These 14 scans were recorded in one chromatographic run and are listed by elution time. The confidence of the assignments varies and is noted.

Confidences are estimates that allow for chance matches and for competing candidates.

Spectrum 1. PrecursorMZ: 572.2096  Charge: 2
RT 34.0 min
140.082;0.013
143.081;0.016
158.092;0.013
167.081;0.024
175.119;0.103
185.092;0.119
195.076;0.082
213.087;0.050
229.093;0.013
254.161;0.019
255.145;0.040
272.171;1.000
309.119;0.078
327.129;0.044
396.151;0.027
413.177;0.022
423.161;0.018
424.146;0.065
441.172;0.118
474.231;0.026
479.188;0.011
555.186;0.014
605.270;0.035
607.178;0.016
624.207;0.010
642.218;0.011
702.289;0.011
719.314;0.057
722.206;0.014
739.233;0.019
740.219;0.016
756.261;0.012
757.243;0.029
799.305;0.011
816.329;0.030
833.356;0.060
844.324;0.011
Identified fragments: 158.092 [y1-NH3]; 175.119 [y1]; 213.087 [b2-H3PO4]; 229.093 [NN internal]; 254.161 [y2-H2O]; 255.145 [y2-NH3]; 272.171 [y2]; 327.129 [b3-H3PO4]; 441.172 [b4-H3PO4]; 474.231 [y4]; 605.270 [y5]; 702.289 [y6-NH3]; 719.314 [y6]; 816.329 [y7-NH3]; 833.356 [y7]
Interpretation: [Acetyl]-S[Phospho]TNNMSDPR (confidence 0.70); [Acetyl]-ST[Phospho]NNMSDPR (confidence 0.30)
Same sequence; the site is what is uncertain.

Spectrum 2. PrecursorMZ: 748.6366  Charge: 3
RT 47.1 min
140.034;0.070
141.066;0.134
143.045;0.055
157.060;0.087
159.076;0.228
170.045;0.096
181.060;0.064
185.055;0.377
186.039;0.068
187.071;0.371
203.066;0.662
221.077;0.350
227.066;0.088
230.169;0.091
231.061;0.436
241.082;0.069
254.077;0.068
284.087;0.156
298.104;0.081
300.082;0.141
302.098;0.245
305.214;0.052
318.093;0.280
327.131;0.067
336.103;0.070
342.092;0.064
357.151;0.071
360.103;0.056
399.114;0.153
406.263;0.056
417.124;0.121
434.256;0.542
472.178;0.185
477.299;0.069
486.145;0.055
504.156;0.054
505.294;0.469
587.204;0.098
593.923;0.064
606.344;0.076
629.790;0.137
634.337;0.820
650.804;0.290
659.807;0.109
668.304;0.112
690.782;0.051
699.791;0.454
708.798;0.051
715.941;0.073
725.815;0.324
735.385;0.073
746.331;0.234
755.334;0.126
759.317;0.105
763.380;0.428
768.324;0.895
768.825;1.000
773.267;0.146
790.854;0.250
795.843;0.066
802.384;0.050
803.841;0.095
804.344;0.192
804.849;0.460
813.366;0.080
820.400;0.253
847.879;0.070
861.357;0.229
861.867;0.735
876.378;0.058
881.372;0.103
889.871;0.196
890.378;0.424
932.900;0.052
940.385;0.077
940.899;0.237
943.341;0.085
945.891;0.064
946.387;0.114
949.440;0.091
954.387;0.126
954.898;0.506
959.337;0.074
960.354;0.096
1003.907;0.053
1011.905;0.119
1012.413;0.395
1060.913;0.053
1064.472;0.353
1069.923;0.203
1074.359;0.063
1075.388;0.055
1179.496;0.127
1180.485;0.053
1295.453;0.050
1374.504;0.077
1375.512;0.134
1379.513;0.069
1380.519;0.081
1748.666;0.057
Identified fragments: 141.066 [SA-H2O internal]; 159.076 [SA internal]; 187.071 [EG internal]; 203.066 [y2-H2O]; 221.077 [y2]; 231.061 [DD internal]; 284.087 [GED-H2O internal]; 302.098 [GED internal]; 305.214 [intact tag]; 318.093 [y3-H2O]; 336.103 [y3]; 342.092 [EDD-H2O internal]; 360.103 [EDD internal]; 406.263 [a1]; 417.124 [GEDD internal]; 434.256 [b1]; 477.299 [a2]; 504.156 [y5-H2O]; 505.294 [b2]; 606.344 [a3]; 634.337 [b3]; 668.304 [b9(2+)]; 725.815 [b10(2+)]; 735.385 [a4]; 763.380 [b4]; 795.843 [b12-H2O(2+)]; 802.384 [b5-H2O]; 804.849 [b12(2+)]; 820.400 [b5]; 861.867 [b13(2+)]; 881.372 [b14-H2O(2+)]; 890.378 [b14(2+)]; 945.891 [b15-H2O(2+)]; 946.387 [b15-NH3(2+)]; 949.440 [b6]; 954.898 [b15(2+)]; 1003.907 [b16-NH3(2+)]; 1012.413 [b16(2+)]; 1060.913 [b17-H2O(2+)]; 1064.472 [b7]; 1069.923 [b17(2+)]; 1179.496 [b8]; 1295.453 [y12]
Interpretation: [TMTpro]-EAEEGEDDRDSANGEDDS (confidence 0.99)

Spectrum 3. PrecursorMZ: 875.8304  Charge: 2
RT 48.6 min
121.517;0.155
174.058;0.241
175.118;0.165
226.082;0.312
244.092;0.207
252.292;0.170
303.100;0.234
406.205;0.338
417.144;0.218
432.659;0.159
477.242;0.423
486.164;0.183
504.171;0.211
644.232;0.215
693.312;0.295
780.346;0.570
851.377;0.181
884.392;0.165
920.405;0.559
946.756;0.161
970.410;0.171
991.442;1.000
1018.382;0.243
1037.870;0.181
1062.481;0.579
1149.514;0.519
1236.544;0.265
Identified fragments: 174.058 [b1]; 175.118 [y1]; 226.082 [EN-H2O internal]; 244.092 [EN internal]; 303.100 [b2]; 406.205 [y4]; 417.144 [b3]; 477.242 [y5]; 486.164 [b4-H2O]; 504.171 [b4]; 644.232 [b6-H2O]; 693.312 [y7]; 780.346 [y8]; 851.377 [y9]; 920.405 [y10-H3PO4]; 991.442 [y11-H3PO4]; 1018.382 [y10]; 1062.481 [y12-H3PO4]; 1149.514 [y13-H3PO4]; 1236.544 [y14-H3PO4]
Interpretation: [Acetyl]-MENSSAAS[Phospho]ASSEAGSSR (confidence 0.95)

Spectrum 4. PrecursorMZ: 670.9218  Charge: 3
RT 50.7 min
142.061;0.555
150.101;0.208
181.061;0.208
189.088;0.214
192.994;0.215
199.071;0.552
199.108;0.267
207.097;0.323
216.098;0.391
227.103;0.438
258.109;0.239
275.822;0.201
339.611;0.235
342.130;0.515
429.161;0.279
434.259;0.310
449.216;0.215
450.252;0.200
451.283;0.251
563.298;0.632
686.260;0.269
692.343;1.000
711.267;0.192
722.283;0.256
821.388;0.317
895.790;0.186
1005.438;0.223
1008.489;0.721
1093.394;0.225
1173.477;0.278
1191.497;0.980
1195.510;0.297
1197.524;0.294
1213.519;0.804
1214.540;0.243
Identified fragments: 189.088 [y2-H2O]; 207.097 [y2]; 342.130 [PED internal]; 429.161 [PEDS internal]; 434.259 [b1]; 563.298 [b2]; 692.343 [b3]; 722.283 [y7]; 821.388 [b4]; 1005.438 [b6-H3PO4]; 1191.497 [b8-H3PO4]
Interpretation: [TMTpro]-EEEES[Phospho]DGEPEDSSTS (confidence 0.98)

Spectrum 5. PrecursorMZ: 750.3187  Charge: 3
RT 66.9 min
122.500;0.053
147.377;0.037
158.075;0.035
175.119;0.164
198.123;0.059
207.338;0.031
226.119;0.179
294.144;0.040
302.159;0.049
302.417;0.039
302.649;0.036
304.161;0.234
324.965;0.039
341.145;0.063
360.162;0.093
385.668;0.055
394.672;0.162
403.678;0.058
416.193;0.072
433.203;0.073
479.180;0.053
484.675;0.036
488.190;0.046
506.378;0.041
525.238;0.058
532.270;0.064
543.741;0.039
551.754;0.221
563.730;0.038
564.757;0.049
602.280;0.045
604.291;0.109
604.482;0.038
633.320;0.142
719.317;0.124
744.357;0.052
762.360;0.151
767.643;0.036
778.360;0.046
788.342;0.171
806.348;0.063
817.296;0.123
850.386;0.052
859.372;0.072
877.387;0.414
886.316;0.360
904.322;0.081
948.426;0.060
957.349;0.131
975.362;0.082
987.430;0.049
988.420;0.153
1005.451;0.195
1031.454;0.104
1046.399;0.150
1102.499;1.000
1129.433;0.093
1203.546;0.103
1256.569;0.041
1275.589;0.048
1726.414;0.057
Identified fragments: 175.119 [y1]; 198.123 [PQ-CO internal]; 226.119 [PQ internal]; 304.161 [y2]; 341.145 [PQD internal]; 433.203 [y3]; 532.270 [y4]; 551.754 [y9(2+)]; 602.280 [y10(2+)]; 604.291 [b3-H3PO4]; 633.320 [y5]; 719.317 [b4-H3PO4]; 744.357 [y6-H2O]; 762.360 [y6]; 806.348 [b5-H3PO4]; 817.296 [b4]; 859.372 [y7-H2O]; 877.387 [y7]; 886.316 [b5-H2O]; 904.322 [b5]; 948.426 [b7-H3PO4]; 957.349 [b6-H2O]; 975.362 [b6]; 987.430 [y8-H2O]; 988.420 [y8-NH3]; 1005.451 [y8]; 1046.399 [b7]; 1102.499 [y9]; 1129.433 [b8-H2O]; 1203.546 [y10]; 1256.569 [y11-H2O]
Interpretation: [TMTpro]-DS[Phospho]DDSAATPQDETVEER (confidence 0.99)

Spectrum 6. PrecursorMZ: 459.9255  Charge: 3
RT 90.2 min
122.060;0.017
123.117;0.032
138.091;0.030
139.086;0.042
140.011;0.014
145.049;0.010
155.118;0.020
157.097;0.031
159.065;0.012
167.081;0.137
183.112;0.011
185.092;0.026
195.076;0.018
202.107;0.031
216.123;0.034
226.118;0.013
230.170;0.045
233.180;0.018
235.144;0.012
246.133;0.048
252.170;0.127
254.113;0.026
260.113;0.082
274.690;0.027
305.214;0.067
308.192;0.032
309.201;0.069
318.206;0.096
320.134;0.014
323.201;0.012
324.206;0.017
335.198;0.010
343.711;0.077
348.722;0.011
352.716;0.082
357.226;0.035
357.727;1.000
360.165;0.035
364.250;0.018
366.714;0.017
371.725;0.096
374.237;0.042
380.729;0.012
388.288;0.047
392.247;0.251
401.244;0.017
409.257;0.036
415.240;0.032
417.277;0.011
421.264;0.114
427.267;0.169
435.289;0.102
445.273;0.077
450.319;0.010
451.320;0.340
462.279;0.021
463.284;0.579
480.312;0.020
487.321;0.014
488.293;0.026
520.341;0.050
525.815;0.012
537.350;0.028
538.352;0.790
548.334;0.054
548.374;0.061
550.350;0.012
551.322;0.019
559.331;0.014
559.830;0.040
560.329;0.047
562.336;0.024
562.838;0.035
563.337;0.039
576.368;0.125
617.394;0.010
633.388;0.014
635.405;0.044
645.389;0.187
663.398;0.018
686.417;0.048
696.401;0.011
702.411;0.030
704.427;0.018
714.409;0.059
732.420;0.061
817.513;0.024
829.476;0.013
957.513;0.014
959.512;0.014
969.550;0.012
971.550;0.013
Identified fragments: 157.097 [PS-CO internal]; 167.081 [PS-H2O internal]; 185.092 [PS internal]; 305.214 [intact tag]; 309.201 [y3-H2O(2+)]; 318.206 [y3(2+)]; 352.716 [y4-H3PO4(2+)]; 364.250 [a1]; 392.247 [b1]; 409.257 [y5-H3PO4(2+)]; 427.267 [prec-H3PO4(3+)]; 435.289 [a2]; 445.273 [b2-H2O]; 451.320 [y1]; 463.284 [b2]; 520.341 [y2-H2O]; 538.352 [y2]; 548.374 [a3]; 576.368 [b3]; 617.394 [y3-H2O]; 635.405 [y3]; 645.389 [b4-H3PO4]; 704.427 [y4-H3PO4]; 817.513 [y5-H3PO4]; 829.476 [b6-H3PO4]
Interpretation: [TMTpro]-SALS[Phospho]PSK[TMTpro] (confidence 0.99)

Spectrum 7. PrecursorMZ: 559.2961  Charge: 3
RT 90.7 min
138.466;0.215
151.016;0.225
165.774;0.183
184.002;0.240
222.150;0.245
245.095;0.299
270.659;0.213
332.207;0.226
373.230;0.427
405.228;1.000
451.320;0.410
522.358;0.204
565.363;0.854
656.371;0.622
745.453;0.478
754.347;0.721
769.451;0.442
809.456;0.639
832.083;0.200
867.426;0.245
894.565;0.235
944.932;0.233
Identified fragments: 245.095 [PM[Oxidation] internal]; 373.230 [y4-CH4SO(2+)]; 405.228 [y4(2+)]; 451.320 [y1]; 565.363 [y2]; 656.371 [b4-H3PO4]; 745.453 [y4-CH4SO]; 754.347 [b4]; 769.451 [b5-H3PO4]; 809.456 [y4]; 867.426 [b5]
Interpretation: [TMTpro]-S[Phospho]PNAIPM[Oxidation]NK[TMTpro] (confidence 0.99)

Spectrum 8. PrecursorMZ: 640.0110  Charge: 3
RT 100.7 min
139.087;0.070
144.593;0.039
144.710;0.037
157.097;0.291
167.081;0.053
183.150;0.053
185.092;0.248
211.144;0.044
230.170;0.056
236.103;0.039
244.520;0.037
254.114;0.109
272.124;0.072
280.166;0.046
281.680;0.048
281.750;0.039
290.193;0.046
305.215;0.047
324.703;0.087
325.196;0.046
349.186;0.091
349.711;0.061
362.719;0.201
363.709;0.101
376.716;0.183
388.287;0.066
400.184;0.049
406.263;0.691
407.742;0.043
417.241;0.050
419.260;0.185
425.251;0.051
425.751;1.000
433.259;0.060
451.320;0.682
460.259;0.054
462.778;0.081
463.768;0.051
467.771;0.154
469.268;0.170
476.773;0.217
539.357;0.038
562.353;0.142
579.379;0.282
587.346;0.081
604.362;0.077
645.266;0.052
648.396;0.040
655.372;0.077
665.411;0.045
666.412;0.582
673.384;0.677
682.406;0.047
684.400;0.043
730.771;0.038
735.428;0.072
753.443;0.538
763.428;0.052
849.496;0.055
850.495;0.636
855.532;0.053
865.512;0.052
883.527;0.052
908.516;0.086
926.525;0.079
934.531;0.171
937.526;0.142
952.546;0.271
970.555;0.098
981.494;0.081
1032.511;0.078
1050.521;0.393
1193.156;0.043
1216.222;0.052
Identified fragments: 157.097 [SP-CO internal]; 167.081 [SP-H2O internal]; 183.150 [PL-CO internal]; 185.092 [SP internal]; 211.144 [PL internal]; 254.114 [SPS-H2O internal]; 272.124 [SPS internal]; 281.680 [y2-NH3(2+)]; 290.193 [y2(2+)]; 305.215 [intact tag]; 324.703 [y3-H2O(2+)]; 325.196 [y3-NH3(2+)]; 400.184 [PSSQ internal]; 406.263 [b1]; 417.241 [y5-NH3(2+)]; 425.751 [y5(2+)]; 451.320 [y1]; 460.259 [y6-H2O(2+)]; 469.268 [y6(2+)]; 562.353 [y2-NH3]; 579.379 [y2]; 604.362 [b3]; 648.396 [y3-H2O]; 666.412 [y3]; 673.384 [b4-H3PO4]; 735.428 [y4-H2O]; 753.443 [y4]; 850.495 [y5]; 883.527 [b6-H3PO4]; 937.526 [y6]; 970.555 [b7-H3PO4]; 981.494 [b6]; 1050.521 [b7-H2O]
Interpretation: [TMTpro]-TPTS[Phospho]PLSPSSQK[TMTpro] (confidence 0.99)

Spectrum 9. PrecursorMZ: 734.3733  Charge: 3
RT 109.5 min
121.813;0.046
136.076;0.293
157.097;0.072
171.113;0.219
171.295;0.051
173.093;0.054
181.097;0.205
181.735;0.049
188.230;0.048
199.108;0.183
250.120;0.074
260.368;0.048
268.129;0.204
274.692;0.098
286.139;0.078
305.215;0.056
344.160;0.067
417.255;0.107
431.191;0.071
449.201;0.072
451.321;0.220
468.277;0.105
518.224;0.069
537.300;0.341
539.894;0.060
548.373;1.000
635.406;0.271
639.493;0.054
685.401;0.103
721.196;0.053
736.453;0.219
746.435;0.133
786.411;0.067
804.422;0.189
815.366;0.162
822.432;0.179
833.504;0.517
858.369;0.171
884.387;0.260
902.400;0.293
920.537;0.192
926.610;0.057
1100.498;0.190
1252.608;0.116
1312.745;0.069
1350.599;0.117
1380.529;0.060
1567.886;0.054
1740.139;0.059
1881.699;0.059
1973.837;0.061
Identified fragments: 136.076 [Imm-Y]; 171.113 [PT-CO internal]; 181.097 [PT-H2O internal]; 199.108 [PT internal]; 268.129 [PTS-H2O internal]; 274.692 [y2(2+)]; 286.139 [PTS internal]; 305.215 [intact tag]; 417.255 [y5(2+)]; 449.201 [SPTY internal]; 451.321 [y1]; 468.277 [b1]; 537.300 [b2-H3PO4]; 548.373 [y2]; 635.406 [y3]; 736.453 [y4]; 815.366 [b4-H2O]; 822.432 [b5-H3PO4]; 833.504 [y5]; 902.400 [b5-H2O]; 920.537 [y6]; 1100.498 [b7-H2O]; 1350.599 [b9-H2O]
Interpretation: [TMTpro]-YS[Phospho]PTSPTYSPTSPK[TMTpro] (confidence 0.98)

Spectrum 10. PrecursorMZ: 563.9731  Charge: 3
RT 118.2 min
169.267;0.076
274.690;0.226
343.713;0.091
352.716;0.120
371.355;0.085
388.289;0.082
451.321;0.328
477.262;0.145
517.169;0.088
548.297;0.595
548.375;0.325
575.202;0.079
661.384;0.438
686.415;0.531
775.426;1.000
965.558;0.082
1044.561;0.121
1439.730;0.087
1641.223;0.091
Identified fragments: 274.690 [y2(2+)]; 352.716 [y4-H3PO4(2+)]; 451.321 [y1]; 477.262 [b2]; 548.297 [b3]; 548.375 [y2]; 661.384 [b4]; 775.426 [b5]; 1044.561 [b8-H3PO4]
Interpretation: [TMTpro]-GDALNLSS[Phospho]PK[TMTpro] (confidence 0.70); [TMTpro]-GDALNLS[Phospho]SPK[TMTpro] (confidence 0.30)
Same sequence; the site is what is uncertain.

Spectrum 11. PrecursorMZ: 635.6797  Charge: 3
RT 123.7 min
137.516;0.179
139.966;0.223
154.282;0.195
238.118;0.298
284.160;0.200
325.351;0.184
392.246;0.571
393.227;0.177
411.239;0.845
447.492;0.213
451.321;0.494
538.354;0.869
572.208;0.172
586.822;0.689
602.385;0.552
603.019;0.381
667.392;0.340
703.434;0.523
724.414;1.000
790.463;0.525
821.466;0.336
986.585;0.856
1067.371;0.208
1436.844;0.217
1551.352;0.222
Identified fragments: 392.246 [b1]; 411.239 [y5(2+)]; 451.321 [y1]; 538.354 [y2]; 602.385 [b3]; 603.019 [prec-H3PO4(3+)]; 667.392 [y3]; 703.434 [b4]; 724.414 [y4]; 790.463 [b5]; 821.466 [y5]; 986.585 [b7-H3PO4]
Interpretation: [TMTpro]-SPITSLT[Phospho]PGESK[TMTpro] (confidence 0.95)

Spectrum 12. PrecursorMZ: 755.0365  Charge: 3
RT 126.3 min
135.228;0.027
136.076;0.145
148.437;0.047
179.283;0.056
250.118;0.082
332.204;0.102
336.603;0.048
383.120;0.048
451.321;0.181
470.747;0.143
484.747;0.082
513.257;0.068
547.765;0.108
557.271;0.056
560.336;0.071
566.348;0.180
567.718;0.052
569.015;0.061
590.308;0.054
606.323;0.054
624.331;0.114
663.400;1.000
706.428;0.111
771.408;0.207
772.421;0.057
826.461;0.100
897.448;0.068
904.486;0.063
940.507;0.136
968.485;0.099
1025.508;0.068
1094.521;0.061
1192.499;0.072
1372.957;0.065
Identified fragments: 136.076 [Imm-Y]; 332.204 [y3(2+)]; 451.321 [y1]; 560.336 [b3-CH4SO]; 566.348 [y2]; 606.323 [b3-H2O]; 624.331 [b3]; 663.400 [y3]; 771.408 [b4]; 826.461 [y4]; 897.448 [b6-H3PO4]; 940.507 [y5]; 968.485 [b7-H3PO4]; 1025.508 [b8-H3PO4]; 1192.499 [b9-H2O]
Interpretation: [TMTpro]-M[Oxidation]ATFGS[Phospho]AGSINYPDK[TMTpro] (confidence 0.98)

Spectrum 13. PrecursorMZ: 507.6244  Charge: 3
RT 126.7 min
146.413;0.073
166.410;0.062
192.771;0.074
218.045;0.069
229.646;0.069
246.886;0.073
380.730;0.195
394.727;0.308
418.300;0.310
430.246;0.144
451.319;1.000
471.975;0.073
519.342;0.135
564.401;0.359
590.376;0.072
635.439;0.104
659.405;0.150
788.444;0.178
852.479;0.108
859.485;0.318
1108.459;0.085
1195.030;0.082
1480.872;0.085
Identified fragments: 418.300 [b1]; 451.319 [y1]; 519.342 [b2]; 564.401 [y2]; 590.376 [b3]; 635.439 [y3]; 659.405 [b4-H3PO4]; 788.444 [b5-H3PO4]; 859.485 [b6-H3PO4]
Interpretation: [TMTpro]-ITAS[Phospho]EALK[TMTpro] (confidence 0.99)

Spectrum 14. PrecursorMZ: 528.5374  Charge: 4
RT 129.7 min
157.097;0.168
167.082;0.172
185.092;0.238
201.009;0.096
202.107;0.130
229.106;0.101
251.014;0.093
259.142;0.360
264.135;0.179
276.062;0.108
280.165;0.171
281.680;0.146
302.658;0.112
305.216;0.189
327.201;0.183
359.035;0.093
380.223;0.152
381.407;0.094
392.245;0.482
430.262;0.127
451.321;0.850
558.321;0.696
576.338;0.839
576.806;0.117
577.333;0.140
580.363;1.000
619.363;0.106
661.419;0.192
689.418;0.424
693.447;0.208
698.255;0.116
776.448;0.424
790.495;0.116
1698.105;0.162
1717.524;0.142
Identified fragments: 157.097 [PS-CO internal]; 167.082 [PS-H2O internal]; 185.092 [PS internal]; 281.680 [y2-H2O(2+)]; 305.216 [intact tag]; 392.245 [b1]; 430.262 [y5-H3PO4(2+)]; 451.321 [y1]; 558.321 [b3-H2O]; 576.338 [b3]; 580.363 [y2]; 619.363 [y9-H3PO4(2+)]; 661.419 [a4]; 689.418 [b4]; 693.447 [y3]; 776.448 [b5]; 790.495 [y4]
Interpretation: [TMTpro]-SPSLSPSPPS[Phospho]PLEK[TMTpro] (confidence 0.60); [TMTpro]-SPSLSPS[Phospho]PPSPLEK[TMTpro] (confidence 0.35)
Same sequence; the site is what is uncertain.

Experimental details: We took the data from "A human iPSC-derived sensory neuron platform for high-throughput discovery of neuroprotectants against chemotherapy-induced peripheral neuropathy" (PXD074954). Sample from Homo sapiens. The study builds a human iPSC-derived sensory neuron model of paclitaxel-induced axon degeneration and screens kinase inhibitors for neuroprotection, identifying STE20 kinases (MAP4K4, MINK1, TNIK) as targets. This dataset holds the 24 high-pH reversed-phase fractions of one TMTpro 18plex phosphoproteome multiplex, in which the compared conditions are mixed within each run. Conditions of this sample: run type: fraction series; extract: Fe-NTA phosphopeptide enrichment; fraction: 1. Enzyme used for proteolysis: trypsin. Fragment spectra were generated by HCD and measured on Orbitrap Ascend.